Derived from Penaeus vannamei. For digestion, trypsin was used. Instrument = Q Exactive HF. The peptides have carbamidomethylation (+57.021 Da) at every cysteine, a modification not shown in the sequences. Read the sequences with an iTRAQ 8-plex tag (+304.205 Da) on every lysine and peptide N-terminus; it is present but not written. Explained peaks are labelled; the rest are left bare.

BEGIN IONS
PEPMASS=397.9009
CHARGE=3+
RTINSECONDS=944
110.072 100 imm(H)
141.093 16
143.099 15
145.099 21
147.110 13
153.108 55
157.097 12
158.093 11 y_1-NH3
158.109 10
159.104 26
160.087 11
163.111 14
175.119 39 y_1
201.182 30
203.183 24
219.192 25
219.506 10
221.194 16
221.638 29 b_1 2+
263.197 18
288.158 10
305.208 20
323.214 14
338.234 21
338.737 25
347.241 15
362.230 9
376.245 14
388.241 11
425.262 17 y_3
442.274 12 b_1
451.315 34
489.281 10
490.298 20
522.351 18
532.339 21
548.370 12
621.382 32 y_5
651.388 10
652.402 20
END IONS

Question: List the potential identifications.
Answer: HEPVHIR
Confidence in the match: very likely, 85%

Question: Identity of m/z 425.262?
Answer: The signal at m/z 425.262 corresponds to y_3, namely the last 3 residues (HIR), charge 1+.

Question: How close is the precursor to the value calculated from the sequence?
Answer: The calculated m/z equals 397.9015; accordingly, the error equals -1.5 ppm.

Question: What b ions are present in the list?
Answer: b1.